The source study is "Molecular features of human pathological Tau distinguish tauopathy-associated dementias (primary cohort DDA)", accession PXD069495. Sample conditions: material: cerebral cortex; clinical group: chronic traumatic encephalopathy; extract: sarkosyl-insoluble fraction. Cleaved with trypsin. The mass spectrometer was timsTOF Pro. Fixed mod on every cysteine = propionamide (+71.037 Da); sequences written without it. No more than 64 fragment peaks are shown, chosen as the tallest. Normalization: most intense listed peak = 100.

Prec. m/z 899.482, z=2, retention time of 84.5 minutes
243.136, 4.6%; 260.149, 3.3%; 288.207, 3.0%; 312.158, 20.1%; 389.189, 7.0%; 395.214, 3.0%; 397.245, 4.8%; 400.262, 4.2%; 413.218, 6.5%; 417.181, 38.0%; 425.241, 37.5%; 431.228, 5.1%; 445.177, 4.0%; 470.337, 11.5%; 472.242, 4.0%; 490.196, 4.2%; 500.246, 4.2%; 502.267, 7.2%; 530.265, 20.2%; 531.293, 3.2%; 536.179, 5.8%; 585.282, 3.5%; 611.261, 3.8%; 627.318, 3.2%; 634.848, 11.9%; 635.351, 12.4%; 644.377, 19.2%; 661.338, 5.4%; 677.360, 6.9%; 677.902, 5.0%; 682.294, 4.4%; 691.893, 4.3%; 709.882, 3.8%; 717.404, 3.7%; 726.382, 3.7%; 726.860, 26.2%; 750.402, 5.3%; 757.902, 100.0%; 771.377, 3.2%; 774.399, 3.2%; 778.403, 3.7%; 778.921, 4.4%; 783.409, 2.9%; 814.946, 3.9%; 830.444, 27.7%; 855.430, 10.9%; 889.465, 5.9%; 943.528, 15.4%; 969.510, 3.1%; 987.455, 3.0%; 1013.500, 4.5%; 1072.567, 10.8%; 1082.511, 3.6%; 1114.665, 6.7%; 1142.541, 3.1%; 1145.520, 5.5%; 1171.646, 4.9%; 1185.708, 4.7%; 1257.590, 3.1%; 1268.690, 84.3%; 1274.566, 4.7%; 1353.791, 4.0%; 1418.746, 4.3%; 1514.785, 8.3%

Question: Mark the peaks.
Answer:
470.337  y4
644.377  y5
830.444  y7
943.528  y8
1072.567  y9
1171.646  y10
1268.690  y11
634.848  y11 2+
778.403  y13 2+
243.136  b2
417.181  b3
530.265  b4
627.318  b5
726.382  b6
855.430  b7
389.189  a3
502.267  a4
635.351  y11 2+ iso1

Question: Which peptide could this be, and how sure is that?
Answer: LECLPVELGECPLLK
Reliability: 99%